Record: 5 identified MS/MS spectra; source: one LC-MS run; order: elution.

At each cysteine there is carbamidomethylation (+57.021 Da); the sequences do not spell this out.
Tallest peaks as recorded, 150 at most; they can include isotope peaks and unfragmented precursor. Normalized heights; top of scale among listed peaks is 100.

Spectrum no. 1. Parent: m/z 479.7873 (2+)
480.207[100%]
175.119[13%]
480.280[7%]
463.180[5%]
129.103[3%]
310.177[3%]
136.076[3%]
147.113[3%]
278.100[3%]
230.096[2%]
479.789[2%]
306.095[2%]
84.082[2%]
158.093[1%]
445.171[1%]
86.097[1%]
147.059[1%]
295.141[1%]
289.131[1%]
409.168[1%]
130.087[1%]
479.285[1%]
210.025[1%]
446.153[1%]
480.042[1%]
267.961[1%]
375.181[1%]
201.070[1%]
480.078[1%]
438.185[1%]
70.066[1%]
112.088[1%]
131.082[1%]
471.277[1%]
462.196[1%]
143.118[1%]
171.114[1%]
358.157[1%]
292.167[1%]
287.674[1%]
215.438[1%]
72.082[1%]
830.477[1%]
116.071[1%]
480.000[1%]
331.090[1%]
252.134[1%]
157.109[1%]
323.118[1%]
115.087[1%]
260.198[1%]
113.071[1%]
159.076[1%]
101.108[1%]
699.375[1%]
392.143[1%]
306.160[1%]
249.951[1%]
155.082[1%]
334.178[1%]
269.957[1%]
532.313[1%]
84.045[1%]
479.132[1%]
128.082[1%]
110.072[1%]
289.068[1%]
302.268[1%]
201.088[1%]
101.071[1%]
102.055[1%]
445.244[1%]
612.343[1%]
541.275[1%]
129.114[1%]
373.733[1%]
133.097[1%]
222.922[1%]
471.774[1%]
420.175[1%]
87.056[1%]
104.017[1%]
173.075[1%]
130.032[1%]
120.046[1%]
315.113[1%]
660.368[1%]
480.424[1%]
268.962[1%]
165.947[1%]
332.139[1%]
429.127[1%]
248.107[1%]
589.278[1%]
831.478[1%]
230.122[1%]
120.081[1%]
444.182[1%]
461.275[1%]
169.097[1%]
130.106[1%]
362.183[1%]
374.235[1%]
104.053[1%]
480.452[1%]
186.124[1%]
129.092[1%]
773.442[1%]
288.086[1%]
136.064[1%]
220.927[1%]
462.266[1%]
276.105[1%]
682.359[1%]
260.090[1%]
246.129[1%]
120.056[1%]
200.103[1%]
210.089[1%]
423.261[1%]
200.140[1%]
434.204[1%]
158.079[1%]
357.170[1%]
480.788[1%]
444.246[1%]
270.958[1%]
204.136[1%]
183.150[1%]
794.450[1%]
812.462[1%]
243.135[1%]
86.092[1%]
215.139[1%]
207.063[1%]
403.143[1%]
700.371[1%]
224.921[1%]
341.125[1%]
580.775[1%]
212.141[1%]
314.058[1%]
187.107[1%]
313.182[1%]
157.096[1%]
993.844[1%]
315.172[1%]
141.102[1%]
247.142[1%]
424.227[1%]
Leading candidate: KGLQASNIK
Confidence: 0.90
Modifications: none
Chemical formula: C41H75N13O13
Calculated mass: 957.5607 Da
Fragment annotation:
- y1 +K, 147.113
- y2 +I, 260.198
- y4 +SN, 461.275
- y5 +A, 532.313
- y6 +Q, 660.368
- y8 +GL, 830.477
- b2 +KG, 186.124
- b7, 699.375
- b8 +I, 812.462
- y1-H2O, 129.103
- y1-NH3, 130.087
- y4-NH3, 444.246
- b2-NH3, 169.097
- b7-NH3, 682.359
- b8-H2O, 794.450
- a1, 101.108
- precursor-NH3^2, 471.277
- precursor^2, 479.789
- imm. Q-NH3, 84.045
- imm. K-NH3, 84.082
- imm. L/I, 86.097
- imm. N, 87.056
- imm. Q, 101.071
- precursor-NH3^2 iso1, 471.774
- y8 iso1, 831.478

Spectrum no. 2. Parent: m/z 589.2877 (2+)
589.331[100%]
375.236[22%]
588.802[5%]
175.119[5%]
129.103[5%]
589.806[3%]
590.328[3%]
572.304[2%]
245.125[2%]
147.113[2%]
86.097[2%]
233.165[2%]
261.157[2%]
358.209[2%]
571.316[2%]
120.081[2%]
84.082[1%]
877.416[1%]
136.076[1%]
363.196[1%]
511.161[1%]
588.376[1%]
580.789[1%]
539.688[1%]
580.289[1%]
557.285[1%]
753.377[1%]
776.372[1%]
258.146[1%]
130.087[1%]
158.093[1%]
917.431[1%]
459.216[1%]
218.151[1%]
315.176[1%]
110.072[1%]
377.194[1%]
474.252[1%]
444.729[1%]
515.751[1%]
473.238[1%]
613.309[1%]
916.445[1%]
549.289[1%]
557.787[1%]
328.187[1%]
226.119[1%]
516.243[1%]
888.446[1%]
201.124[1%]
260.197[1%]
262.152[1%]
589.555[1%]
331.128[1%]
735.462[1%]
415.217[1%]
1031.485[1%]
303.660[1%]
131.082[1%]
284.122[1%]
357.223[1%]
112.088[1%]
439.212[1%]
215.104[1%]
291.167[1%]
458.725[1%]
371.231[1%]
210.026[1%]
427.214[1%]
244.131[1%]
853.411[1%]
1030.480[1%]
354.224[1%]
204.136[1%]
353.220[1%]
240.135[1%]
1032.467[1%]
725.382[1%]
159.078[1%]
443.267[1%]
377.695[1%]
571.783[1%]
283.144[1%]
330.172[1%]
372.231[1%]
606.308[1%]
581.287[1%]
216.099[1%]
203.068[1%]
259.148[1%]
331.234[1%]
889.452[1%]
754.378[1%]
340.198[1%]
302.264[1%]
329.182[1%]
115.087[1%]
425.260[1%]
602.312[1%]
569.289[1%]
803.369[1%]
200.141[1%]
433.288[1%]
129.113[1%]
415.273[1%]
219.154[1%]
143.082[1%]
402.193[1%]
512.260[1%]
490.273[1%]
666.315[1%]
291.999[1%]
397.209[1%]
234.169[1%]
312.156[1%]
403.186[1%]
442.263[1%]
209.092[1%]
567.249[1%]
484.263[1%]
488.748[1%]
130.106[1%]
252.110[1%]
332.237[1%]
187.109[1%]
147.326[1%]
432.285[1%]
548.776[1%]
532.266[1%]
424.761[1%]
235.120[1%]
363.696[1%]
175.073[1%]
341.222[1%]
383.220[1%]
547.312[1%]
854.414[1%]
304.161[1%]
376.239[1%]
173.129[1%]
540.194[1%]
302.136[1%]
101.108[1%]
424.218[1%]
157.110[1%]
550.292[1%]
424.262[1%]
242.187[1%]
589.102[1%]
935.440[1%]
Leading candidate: FINHVM[Oxidation]ESGK
Confidence: 0.99
Modifications: oxidation on M6
Chemical formula: C51H80N14O16S
Calculated mass: 1176.5597 Da
Fragment annotation:
- y1 +K, 147.113
- y2 +G, 204.136
- y3 +S, 291.167
- y5 +M[Oxidation]E, 567.249
- y5^2, 284.122
- y6 +V, 666.315
- y7 +H, 803.369
- y7^2, 402.193
- y8 +N, 917.431
- y8^2, 459.216
- y9 +I, 1030.480
- y9^2, 515.751
- b2 +FI, 261.157
- b4 +NH, 512.260
- b9^2, 516.243
- y1-H2O, 129.103
- y1-NH3, 130.087
- y2-NH3, 187.109
- y4-NH3, 403.186
- y6-CH4SO, 602.312
- y8-CH4SO^2, 427.214
- a2, 233.165
- precursor-CH4SO^2, 557.285
- precursor-H2O^2, 580.289
- imm. K-NH3, 84.082
- imm. L/I, 86.097
- imm. K, 101.108
- imm. H, 110.072
- imm. F, 120.081
- y1-H2O iso1, 130.106
- a2 iso1, 234.169
- precursor-CH4SO^2 iso1, 557.787
- precursor-H2O^2 iso1, 580.789
- precursor-H2O^2 iso2, 581.287
Likely co-fragmented peptide: DSVTYTEHAR, 2+, precursor 589.78. Ions: y1 175.119, b2 203.068, b3 302.136, y5 613.309, y6 776.372, y7 877.416

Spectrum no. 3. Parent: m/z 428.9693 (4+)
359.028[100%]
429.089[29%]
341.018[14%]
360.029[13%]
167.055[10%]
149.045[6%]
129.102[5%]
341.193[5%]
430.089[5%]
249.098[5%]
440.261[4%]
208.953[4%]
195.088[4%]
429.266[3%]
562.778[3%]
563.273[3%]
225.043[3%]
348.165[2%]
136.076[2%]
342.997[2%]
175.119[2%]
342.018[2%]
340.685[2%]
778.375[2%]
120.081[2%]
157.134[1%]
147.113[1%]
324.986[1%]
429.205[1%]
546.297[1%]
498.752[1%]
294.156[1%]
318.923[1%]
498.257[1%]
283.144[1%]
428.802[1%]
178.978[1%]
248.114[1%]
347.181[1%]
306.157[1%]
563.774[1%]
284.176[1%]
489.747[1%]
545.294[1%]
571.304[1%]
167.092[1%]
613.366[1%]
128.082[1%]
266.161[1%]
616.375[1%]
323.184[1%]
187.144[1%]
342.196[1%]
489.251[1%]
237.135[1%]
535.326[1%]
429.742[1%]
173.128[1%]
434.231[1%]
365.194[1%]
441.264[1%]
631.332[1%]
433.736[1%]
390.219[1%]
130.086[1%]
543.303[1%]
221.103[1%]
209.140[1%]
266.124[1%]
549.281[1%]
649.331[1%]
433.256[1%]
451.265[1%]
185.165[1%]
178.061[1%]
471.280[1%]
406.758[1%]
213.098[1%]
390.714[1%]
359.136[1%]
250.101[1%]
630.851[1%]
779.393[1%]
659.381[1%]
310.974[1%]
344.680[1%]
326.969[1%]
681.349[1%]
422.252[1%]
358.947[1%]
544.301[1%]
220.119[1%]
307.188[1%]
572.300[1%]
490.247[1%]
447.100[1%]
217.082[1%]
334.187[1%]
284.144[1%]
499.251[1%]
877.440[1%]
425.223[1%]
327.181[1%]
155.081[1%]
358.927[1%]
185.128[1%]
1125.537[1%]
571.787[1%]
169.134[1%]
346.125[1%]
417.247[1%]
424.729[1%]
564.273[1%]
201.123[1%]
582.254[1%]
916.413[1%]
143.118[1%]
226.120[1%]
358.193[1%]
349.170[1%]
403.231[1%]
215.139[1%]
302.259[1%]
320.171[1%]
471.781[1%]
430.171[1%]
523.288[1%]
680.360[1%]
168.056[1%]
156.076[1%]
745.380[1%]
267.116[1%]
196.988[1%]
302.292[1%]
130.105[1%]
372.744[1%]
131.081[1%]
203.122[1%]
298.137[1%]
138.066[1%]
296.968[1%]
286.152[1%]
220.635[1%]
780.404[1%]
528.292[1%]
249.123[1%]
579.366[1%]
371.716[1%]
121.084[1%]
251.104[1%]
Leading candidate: QHVPVHVSEEMVGHK
Confidence: 0.90
Modifications: none
Chemical formula: C74H117N23O22S
Calculated mass: 1711.8464 Da
Fragment annotation:
- y1 +K, 147.113
- y2 +H, 284.176
- y3 +G, 341.193
- y4 +V, 440.261
- y4^2, 220.635
- y5 +M, 571.304
- y5^2, 286.152
- y8 +SEE, 916.413
- b2 +QH, 266.124
- b3 +V, 365.194
- b10^2, 571.787
- y1-H2O, 129.102
- y1-NH3, 130.086
- y2-H2O, 266.161
- y3-H2O, 323.184
- y4-H2O, 422.252
- b2-H2O, 248.114
- b2-NH3, 249.098
- b3-H2O, 347.181
- b3-NH3, 348.165
- b5-H2O, 543.303
- b6-H2O, 680.360
- b6-NH3, 681.349
- b6-H2O^2, 340.685
- b7-H2O^2, 390.219
- b7-NH3^2, 390.714
- b8-H2O^2, 433.736
- b8-NH3^2, 434.231
- b9-H2O^2, 498.257
- b9-NH3^2, 498.752
- b10-NH3, 1125.537
- b10-H2O^2, 562.778
- y1-H2O iso1, 130.105
- b2-NH3 iso1, 250.101
- y3 iso1, 342.196
- b3-NH3 iso1, 349.170
- y4 iso1, 441.264
- b9-NH3^2 iso1, 499.251

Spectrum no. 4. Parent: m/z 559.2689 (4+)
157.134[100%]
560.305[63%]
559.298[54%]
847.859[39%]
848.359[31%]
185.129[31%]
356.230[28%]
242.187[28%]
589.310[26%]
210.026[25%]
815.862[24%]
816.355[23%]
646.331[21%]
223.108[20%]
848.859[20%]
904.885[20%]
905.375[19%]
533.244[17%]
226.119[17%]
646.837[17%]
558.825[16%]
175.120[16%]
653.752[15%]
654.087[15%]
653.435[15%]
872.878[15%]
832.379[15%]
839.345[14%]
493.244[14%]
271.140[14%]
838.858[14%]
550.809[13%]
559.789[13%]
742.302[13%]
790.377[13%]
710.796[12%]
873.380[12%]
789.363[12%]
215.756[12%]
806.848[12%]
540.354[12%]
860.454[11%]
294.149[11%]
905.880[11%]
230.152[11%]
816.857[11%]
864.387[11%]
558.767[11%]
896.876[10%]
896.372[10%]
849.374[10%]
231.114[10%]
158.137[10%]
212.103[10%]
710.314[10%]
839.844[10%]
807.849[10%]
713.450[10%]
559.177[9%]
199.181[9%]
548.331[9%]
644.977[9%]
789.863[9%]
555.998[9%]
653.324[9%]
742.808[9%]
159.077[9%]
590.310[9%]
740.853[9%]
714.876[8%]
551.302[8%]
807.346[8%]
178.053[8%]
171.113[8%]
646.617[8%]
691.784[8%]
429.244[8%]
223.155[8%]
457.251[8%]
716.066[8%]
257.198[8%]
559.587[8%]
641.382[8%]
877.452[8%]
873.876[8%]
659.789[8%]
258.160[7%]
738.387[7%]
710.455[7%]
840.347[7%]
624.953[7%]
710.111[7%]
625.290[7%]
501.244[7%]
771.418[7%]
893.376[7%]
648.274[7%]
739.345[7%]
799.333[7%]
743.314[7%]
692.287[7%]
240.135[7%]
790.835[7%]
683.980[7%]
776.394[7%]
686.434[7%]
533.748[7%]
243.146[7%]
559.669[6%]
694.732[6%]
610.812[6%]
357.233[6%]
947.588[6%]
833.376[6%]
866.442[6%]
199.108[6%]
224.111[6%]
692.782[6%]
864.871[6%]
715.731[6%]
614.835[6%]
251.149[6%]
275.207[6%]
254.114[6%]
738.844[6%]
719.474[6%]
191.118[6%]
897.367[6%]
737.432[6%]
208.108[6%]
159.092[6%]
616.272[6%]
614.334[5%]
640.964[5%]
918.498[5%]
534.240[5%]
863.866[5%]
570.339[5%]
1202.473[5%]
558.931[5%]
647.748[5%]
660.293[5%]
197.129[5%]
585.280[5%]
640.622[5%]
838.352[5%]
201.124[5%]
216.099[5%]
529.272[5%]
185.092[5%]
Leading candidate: AIIKNPNTSDDDRWDAQM[Oxidation]K
Confidence: 0.99
Modifications: oxidation on M18
Chemical formula: C93H148N28O34S
Calculated mass: 2233.0433 Da
Fragment annotation:
- y2 +M[Oxidation]K, 294.149
- y4 +AQ, 493.244
- y8^2, 533.244
- y10^2 +DD, 648.274
- y11^2 +S, 691.784
- y12^2 +T, 742.302
- y13^2 +N, 799.333
- y14^2 +P, 847.859
- y15^2 +N, 904.885
- y17^3 +IK, 683.980
- b2 +AI, 185.129
- b5 +IKN, 540.354
- y2-CH4SO, 230.152
- y4-CH4SO, 429.244
- y8-CH4SO^2, 501.244
- y10-CH4SO^2, 616.272
- y11-CH4SO^2, 659.789
- y12-CH4SO^2, 710.314
- y14-CH4SO^2, 815.862
- y14-H2O^2, 838.858
- y14-NH3^2, 839.345
- y15-CH4SO^2, 872.878
- y15-NH3^2, 896.372
- a2, 157.134
- int. IKN, 356.230
- imm. W, 159.092
- a2 iso1, 158.137
- int. IKN iso1, 357.233
- y8^2 iso1, 533.748
- y11-CH4SO^2 iso1, 660.293
- y11^2 iso1, 692.287
- y11^2 iso2, 692.782
- y12^2 iso1, 742.808
- y12^2 iso2, 743.314
- y14-NH3^2 iso1, 839.844
- y14-NH3^2 iso2, 840.347
- y14^2 iso1, 848.359
- y14^2 iso2, 848.859
- y15-CH4SO^2 iso1, 873.380
- y15-CH4SO^2 iso2, 873.876
- y15-NH3^2 iso1, 896.876

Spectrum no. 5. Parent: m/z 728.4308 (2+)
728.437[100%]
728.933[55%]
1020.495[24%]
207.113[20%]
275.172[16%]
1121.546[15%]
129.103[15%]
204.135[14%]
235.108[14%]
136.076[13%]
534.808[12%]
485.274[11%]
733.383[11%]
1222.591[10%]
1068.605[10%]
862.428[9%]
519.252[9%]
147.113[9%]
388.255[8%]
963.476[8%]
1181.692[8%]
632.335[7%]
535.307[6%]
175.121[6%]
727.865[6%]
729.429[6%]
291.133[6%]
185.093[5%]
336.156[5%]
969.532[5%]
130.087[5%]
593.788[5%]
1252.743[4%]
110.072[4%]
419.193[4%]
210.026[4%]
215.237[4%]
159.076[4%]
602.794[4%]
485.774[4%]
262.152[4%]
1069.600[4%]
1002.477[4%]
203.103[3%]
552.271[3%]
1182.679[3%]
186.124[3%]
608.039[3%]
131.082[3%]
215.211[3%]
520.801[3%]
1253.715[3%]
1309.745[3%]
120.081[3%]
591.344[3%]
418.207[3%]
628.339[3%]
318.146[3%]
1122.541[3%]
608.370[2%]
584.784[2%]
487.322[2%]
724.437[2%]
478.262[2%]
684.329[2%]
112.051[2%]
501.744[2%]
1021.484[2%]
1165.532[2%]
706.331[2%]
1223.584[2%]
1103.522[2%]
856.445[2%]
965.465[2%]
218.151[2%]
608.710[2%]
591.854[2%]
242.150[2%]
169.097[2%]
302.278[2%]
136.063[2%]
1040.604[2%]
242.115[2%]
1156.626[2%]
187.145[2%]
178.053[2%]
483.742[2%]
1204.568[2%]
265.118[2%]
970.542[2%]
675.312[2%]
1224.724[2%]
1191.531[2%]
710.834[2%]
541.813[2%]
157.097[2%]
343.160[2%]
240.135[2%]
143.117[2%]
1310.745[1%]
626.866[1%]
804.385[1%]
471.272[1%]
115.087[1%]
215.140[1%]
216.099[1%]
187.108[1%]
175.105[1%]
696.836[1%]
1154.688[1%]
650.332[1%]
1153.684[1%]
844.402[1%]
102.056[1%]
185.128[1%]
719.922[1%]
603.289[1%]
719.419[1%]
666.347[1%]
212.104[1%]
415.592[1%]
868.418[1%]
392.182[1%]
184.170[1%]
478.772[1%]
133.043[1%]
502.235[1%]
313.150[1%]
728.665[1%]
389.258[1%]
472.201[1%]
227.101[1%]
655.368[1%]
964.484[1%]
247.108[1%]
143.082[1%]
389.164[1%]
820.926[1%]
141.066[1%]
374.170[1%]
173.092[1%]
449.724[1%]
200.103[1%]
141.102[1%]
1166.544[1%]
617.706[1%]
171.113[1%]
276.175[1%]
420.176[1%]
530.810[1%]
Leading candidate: IKRDDEVIVIAGK
Confidence: 0.99
Modifications: none
Chemical formula: C64H114N18O20
Calculated mass: 1454.8457 Da
Fragment annotation:
- y1 +K, 147.113
- y2 +G, 204.135
- y3 +A, 275.172
- y4 +I, 388.255
- y5 +V, 487.322
- b5, 628.339
- b7 +EV, 856.445
- b8 +I, 969.532
- b8^2, 485.274
- b9 +V, 1068.605
- b9^2, 534.808
- b10 +I, 1181.692
- b10^2, 591.344
- b11 +A, 1252.743
- b11^2, 626.866
- b12 +G, 1309.745
- b12^2, 655.368
- y1-H2O, 129.103
- y1-NH3, 130.087
- y2-H2O, 186.124
- y2-NH3, 187.108
- a9, 1040.604
- a11, 1224.724
- precursor-H2O^2, 719.419
- precursor-NH3^2, 719.922
- int. IAG, 242.150
- imm. E, 102.056
- y3 iso1, 276.175
- y4 iso1, 389.258
- b8^2 iso1, 485.774
- b9^2 iso1, 535.307
- b8 iso1, 970.542
- b9 iso1, 1069.600
- b12 iso1, 1310.745

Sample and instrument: Digestion was done with trypsin. MS2 spectra: HCD, acquired on Q Exactive HF-X.